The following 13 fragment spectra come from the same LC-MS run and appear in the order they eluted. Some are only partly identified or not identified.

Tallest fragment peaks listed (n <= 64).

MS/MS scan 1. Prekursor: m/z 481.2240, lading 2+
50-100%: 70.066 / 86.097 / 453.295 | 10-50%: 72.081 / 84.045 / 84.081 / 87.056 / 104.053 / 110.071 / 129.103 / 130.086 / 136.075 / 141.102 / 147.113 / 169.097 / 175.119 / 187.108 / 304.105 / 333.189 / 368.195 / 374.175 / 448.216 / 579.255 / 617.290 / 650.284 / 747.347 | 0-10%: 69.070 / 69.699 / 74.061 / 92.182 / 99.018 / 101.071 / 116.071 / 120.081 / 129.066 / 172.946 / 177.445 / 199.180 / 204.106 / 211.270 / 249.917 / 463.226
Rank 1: DVPAMN(+0.98)GTR
Certainty: confident, 99%
Peak assignments:
mz,ion
175.119,y1
333.189,y3
448.216,y4
579.255,y5
650.284,y6
747.347,y7
374.175,y7^2+
187.108,a2
70.066,Imm-P
72.081,Imm-V
74.061,Imm-T
104.053,Imm-M

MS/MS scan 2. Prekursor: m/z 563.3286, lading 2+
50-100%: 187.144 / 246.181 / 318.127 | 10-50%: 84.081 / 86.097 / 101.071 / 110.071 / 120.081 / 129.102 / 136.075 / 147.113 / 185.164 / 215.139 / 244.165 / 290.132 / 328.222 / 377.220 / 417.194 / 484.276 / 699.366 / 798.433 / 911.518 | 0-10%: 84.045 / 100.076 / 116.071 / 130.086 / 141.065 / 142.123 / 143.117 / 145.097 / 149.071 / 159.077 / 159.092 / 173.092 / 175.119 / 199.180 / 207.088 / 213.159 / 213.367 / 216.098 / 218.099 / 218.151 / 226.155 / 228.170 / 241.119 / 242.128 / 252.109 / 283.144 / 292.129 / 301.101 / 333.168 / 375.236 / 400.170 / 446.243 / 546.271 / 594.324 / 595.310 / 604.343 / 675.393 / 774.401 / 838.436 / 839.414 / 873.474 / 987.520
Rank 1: TILVSQPE(+14.02)PK
Certainty: fairly confident, 90%
Peak assignments:
mz,ion
147.113,y1
244.165,y2
484.276,y4
699.366,y6
798.433,y7
911.518,y8
215.139,b2
328.222,b3
129.102,y1-H2O
130.086,y1-NH3
226.155,y2-H2O
594.324,y5-H2O
595.310,y5-NH3
187.144,a2
185.164,internal LV-CO
213.159,internal LV
216.098,internal SQ
241.119,internal PE(+14.02)
84.045,Imm-Q-NH3
84.081,Imm-K-NH3
86.097,Imm-L/I
101.071,Imm-Q

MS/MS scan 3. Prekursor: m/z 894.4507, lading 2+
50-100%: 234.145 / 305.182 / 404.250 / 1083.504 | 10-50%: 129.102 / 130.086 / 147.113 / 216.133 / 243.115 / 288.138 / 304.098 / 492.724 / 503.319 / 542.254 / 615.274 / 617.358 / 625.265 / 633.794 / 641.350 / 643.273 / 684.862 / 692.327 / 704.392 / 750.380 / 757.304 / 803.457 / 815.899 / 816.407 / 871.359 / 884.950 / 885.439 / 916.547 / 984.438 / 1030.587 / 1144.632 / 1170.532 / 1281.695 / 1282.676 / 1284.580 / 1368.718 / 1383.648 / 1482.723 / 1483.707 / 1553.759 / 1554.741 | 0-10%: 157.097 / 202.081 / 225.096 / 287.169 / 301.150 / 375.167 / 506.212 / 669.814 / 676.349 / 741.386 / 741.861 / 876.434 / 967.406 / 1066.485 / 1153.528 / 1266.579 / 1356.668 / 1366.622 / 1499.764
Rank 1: GVMMSHNNLVSNVVASK isolated at M+1
Certainty: confident, 99%
Peak assignments:
mz,ion
147.113,y1
234.145,y2
305.182,y3
404.250,y4
503.319,y5
617.358,y6
704.392,y7
803.457,y8
916.547,y9
1030.587,y10
1144.632,y11
1281.695,y12
641.350,y12^2+
1368.718,y13
684.862,y13^2+
1499.764,y14
750.380,y14^2+
815.899,y15^2+
157.097,b2
288.138,b3
506.212,b5
643.273,b6
757.304,b7
871.359,b8
984.438,b9
492.724,b9^2+
1083.504,b10
542.254,b10^2+
1170.532,b11
1284.580,b12
1383.648,b13
692.327,b13^2+
1482.723,b14
741.861,b14^2+
1553.759,b15
130.086,y1-NH3
216.133,y2-H2O
287.169,y3-H2O
676.349,y13-NH3^2+
741.386,y14-H2O^2+
625.265,b6-H2O
967.406,b9-NH3
1066.485,b10-NH3
1266.579,b12-H2O
633.794,b12-H2O^2+
1366.622,b13-NH3
129.102,a2
615.274,a6
884.950,p-H2O^2+
885.439,p-NH3^2+
202.081,internal SN
225.096,internal SH
301.150,internal VSN
816.407,y15^2+ 13C

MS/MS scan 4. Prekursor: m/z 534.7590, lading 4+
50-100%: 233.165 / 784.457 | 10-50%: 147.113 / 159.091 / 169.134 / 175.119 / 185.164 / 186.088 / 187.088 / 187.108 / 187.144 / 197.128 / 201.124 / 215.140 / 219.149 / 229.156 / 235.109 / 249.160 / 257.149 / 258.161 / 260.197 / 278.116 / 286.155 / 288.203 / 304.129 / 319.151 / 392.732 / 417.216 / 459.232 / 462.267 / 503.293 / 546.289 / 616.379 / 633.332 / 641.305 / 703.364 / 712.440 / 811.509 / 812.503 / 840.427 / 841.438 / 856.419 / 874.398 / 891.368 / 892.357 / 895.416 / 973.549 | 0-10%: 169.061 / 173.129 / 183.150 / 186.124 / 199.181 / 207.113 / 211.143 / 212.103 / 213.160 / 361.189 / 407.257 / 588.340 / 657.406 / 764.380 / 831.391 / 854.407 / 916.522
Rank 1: no confident match

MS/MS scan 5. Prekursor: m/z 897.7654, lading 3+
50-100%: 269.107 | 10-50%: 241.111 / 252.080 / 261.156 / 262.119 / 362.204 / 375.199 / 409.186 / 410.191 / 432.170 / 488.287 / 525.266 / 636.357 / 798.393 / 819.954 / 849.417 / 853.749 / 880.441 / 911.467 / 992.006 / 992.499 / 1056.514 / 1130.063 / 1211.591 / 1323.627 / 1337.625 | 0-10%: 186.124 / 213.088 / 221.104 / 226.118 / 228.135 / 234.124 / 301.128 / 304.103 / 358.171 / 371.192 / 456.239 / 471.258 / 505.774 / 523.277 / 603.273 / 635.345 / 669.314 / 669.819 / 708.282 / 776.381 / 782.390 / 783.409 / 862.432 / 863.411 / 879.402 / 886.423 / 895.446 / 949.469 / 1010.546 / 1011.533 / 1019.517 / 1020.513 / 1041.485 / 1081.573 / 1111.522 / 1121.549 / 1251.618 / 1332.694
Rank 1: LHYQAGAGLVAASDPESELQETYNK
Certainty: fairly confident, 90%
Peak assignments:
mz,ion
261.156,y2
525.266,y4
895.446,y7
1111.522,y9
1337.625,y11
669.314,y11^2+
371.192,b7^2+
798.393,b8
911.467,b9
456.239,b9^2+
1010.546,b10
505.774,b10^2+
1081.573,b11
1019.517,b20^2+
782.390,b16-NH3^2+
669.819,y11^2+ 13C
Apparently also in the isolation window: MHYFEGGGSIGRFPIATNETYTNK, 3+, precursor 897.43. Ions: b2 269.107, y3 362.204, b3 432.170, b5 708.282, y9 1041.485, y11 1251.618

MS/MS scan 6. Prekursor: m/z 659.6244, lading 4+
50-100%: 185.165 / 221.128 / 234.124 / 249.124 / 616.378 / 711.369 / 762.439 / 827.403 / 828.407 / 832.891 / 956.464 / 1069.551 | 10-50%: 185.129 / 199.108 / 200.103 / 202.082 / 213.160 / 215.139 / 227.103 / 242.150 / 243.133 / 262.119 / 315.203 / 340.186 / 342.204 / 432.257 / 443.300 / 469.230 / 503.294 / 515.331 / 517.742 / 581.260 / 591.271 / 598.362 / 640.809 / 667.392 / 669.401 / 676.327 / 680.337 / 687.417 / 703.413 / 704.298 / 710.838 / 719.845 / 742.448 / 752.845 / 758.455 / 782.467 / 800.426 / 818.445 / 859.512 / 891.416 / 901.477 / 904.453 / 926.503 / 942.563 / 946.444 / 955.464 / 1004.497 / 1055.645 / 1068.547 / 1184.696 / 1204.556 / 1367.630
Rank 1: AIKNELLAQEPELEISLAEVKPAK isolated at M+2
Certainty: fairly confident, 90%
Peak assignments:
mz,ion
315.203,y3
443.300,y4
742.448,y7
942.563,y9
1055.645,y10
1184.696,y11
762.439,y14^2+
926.503,y17^2+
185.129,b2
669.401,b6
782.467,b7
818.445,y15-NH3^2+

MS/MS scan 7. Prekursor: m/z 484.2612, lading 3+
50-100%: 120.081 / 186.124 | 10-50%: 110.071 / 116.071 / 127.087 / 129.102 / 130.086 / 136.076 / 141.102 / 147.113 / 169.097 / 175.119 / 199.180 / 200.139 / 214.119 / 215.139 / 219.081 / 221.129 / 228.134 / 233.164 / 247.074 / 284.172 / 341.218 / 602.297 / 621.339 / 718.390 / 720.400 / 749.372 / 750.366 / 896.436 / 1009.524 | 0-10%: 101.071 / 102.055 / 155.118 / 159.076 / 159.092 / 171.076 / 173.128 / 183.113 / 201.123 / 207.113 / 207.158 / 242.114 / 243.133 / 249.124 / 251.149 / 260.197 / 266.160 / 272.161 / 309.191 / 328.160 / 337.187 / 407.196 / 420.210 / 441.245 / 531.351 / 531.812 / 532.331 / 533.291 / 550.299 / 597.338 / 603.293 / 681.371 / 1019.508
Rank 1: NVNLLFFGNFHK isolated at M+1
Certainty: confident, 99%
Peak assignments:
mz,ion
147.113,y1
284.172,y2
602.297,y5
749.372,y6
896.436,y7
1009.524,y8
214.119,b2
328.160,b3
441.245,b4
129.102,y1-H2O
130.086,y1-NH3
266.160,y2-H2O
186.124,a2
341.218,internal NLL
110.071,Imm-H
120.081,Imm-F

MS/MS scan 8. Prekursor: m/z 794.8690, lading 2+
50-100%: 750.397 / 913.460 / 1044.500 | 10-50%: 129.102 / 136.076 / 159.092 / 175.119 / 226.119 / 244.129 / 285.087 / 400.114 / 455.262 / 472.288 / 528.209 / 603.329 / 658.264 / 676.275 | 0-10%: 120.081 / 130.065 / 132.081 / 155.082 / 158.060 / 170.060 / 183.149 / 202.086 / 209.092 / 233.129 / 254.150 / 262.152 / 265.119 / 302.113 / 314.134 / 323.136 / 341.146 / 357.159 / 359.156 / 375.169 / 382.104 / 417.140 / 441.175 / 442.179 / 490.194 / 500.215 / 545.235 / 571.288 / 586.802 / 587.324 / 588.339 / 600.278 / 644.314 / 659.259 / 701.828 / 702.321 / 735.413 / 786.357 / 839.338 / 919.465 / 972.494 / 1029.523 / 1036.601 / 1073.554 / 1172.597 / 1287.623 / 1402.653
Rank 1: WDDKMYFMPISR
Certainty: tentative, 50%
Not ruled out: WDDKMYFMPLSR (tentative, 50%)
Peak assignments for the first candidate:
mz,ion
175.119,y1
262.152,y2
472.288,y4
603.329,y5
750.397,y6
913.460,y7
1044.500,y8
1172.597,y9
586.802,y9^2+
1287.623,y10
644.314,y10^2+
1402.653,y11
701.828,y11^2+
302.113,b2
417.140,b3
545.235,b4
676.275,b5
839.338,b6
455.262,y4-NH3
528.209,b4-NH3
658.264,b5-H2O
786.357,p-NH3^2+
244.129,internal DK
359.156,internal DDK
375.169,internal DKM
442.179,internal MYF
490.194,internal DDKM
120.081,Imm-F
136.076,Imm-Y
159.092,Imm-W

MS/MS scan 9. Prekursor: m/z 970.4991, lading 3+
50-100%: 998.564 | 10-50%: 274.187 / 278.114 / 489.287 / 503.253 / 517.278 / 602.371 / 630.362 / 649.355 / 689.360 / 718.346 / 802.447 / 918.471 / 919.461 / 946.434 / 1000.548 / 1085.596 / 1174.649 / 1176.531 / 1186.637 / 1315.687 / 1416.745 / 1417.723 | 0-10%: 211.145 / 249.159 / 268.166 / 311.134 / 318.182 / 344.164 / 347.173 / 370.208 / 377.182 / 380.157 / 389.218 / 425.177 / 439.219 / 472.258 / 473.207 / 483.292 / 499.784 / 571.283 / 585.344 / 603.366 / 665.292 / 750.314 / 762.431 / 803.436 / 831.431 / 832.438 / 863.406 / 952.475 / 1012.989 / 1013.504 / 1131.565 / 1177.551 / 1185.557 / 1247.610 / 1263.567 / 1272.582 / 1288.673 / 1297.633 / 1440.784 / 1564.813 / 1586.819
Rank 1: IFGAAGIPVM(+15.99)EGYGLTETSPVISVNDVR isolated at M+1
Certainty: confident, 99%
Peak assignments:
mz,ion
274.187,y2
503.253,y4
689.360,y6
802.447,y7
998.564,y9
499.784,y9^2+
1085.596,y10
1186.637,y11
1315.687,y12
1416.745,y13
318.182,b3
389.218,b4
517.278,b6
630.362,b7
1131.565,y21-NH3^2+
211.145,internal IP
268.166,internal GIP
278.114,internal GYG
344.164,internal PVM(+15.99)
347.173,internal FGAA
473.207,internal PVM(+15.99)E

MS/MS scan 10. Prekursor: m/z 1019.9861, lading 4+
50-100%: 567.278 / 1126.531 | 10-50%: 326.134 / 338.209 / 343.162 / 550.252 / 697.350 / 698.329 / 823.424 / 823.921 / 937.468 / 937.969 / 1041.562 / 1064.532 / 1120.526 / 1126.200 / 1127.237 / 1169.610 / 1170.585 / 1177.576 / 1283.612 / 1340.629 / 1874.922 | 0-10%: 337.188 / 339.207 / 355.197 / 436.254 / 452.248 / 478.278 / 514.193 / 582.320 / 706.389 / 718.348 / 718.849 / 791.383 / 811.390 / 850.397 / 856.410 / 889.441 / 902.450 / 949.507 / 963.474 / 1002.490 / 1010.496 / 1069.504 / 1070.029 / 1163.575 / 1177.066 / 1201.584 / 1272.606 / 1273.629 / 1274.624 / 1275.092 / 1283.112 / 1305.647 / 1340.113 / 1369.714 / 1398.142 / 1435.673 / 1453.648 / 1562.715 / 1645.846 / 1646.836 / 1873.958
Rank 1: QILNDTP(+15.99)GVTVQDNPDTNTYPMPIYAHDKDEVFVGR isolated at M+1
Certainty: fairly confident, 85%
Peak assignments:
mz,ion
478.278,y4
706.389,y6
949.507,y8
1064.532,y9
1201.584,y10
1435.673,y12
718.348,y12^2+
1645.846,y14
823.424,y14^2+
1873.958,y16
937.468,y16^2+
1069.504,y18^2+
1126.531,y19^2+
1177.066,y20^2+
1283.112,y22^2+
1340.113,y23^2+
1010.496,y17-NH3^2+
338.209,b3-NH3
452.248,b4-NH3
567.278,b5-NH3
343.162,internal LND
718.849,y12^2+ 13C
823.921,y14^2+ 13C
937.969,y16^2+ 13C
1177.576,y20^2+ 13C
1283.612,y22^2+ 13C
1646.836,y14 13C

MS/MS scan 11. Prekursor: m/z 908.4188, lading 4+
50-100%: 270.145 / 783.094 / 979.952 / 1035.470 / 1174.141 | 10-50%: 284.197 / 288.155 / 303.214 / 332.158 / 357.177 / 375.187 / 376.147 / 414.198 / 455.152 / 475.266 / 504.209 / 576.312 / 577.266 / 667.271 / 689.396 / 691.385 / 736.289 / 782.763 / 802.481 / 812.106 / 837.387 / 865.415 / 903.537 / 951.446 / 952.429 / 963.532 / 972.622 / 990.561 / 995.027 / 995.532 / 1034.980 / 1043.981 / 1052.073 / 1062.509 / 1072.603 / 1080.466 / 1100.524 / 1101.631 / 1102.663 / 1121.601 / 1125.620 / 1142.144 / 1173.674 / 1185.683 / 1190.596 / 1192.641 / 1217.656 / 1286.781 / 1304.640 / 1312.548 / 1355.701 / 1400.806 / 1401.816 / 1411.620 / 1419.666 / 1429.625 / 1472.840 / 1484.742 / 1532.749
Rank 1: NIGEYPYDQYSVIQGGDGGMEYAMSTLITGDRK isolated at M+2
Certainty: confident, 99%
Peak assignments:
mz,ion
303.214,y2
475.266,y4
576.312,y5
689.396,y6
802.481,y7
903.537,y8
990.561,y9
1121.601,y10
1192.641,y11
1355.701,y12
1484.742,y13
865.415,y16^2+
951.446,y18^2+
979.952,y19^2+
1043.981,y20^2+
1100.524,y21^2+
414.198,b4
577.266,b5
837.387,b7
1080.466,b9
1429.625,b12
1034.980,y20-H2O^2+
1035.470,y20-NH3^2+
1312.548,b11-H2O
1411.620,b12-H2O
504.209,internal PYDQ
667.271,internal PYDQY

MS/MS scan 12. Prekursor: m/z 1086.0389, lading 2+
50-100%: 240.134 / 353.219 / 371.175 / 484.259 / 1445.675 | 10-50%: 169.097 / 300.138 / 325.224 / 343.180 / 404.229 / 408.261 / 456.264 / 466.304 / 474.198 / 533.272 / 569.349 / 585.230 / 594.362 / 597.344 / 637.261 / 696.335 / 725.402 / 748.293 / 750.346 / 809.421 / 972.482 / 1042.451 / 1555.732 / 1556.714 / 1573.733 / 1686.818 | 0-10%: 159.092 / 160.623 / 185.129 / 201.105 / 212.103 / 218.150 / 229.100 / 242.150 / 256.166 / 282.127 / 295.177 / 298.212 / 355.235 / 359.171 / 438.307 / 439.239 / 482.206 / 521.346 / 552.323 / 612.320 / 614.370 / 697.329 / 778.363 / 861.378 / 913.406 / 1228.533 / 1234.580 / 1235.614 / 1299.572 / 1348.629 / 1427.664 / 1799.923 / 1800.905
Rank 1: MPAALIQPNFDYIYEWAK isolated at M+1
Certainty: confident, 99%
Peak assignments:
mz,ion
218.150,y2
404.229,y3
533.272,y4
696.335,y5
809.421,y6
972.482,y7
1234.580,y9
1348.629,y10
1445.675,y11
1573.733,y12
1686.818,y13
229.100,b2
300.138,b3
371.175,b4
484.259,b5
597.344,b6
725.402,b7
1427.664,y11-H2O
1555.732,y12-H2O
1556.714,y12-NH3
778.363,y12-H2O^2+
282.127,b3-H2O
201.105,a2
343.180,a4
456.264,a5
569.349,a6
169.097,internal PA
185.129,internal AL
212.103,internal PN
240.134,internal PAA
242.150,internal IQ
256.166,internal AAL
298.212,internal ALI
353.219,internal PAAL
355.235,internal LIQ
359.171,internal PNF
466.304,internal PAALI
474.198,internal PNFD
594.362,internal PAALIQ
637.261,internal PNFDY
750.346,internal PNFDYI
159.092,Imm-W

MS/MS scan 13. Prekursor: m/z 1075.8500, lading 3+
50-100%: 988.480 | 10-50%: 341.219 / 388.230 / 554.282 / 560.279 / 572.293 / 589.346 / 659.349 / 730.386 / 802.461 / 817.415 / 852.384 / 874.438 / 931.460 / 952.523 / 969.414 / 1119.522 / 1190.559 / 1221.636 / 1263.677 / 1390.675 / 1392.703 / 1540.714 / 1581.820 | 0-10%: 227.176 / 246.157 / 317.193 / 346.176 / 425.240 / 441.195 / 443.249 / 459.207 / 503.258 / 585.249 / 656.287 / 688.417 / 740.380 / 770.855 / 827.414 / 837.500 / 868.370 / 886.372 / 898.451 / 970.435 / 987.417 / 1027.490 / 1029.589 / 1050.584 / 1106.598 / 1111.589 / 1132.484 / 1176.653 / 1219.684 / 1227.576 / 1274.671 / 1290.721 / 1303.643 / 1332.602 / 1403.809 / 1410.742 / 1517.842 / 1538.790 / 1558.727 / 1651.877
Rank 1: LDLTEPASAEEATETYISIAMGGGSAVGDAAAR isolated at M+1
Certainty: confident, 99%
Peak assignments:
mz,ion
246.157,y2
317.193,y3
388.230,y4
503.258,y5
560.279,y6
659.349,y7
730.386,y8
817.415,y9
874.438,y10
931.460,y11
988.480,y12
1119.522,y13
1190.559,y14
1303.643,y15
1390.675,y16
443.249,b4
572.293,b5
740.380,b7
827.414,b8
898.451,b9
1027.490,b10
1227.576,b12
425.240,b4-H2O
554.282,b5-H2O
1540.714,b15-H2O
459.207,internal DLTE
585.249,internal PASAEE

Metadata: Biological source: Maribacter sp. MAR_2009_72. Recorded for this sample: strain: MAR_2009_72 (DSM 29384); material: cells; medium: HaHa_100V with 0.3 g/L casamino acids; treatment: galactose; dose: 2 g/L; time: harvest at OD600 0.25. Protein cleavage by trypsin. Which instrument and fragmentation? Q Exactive HF and HCD.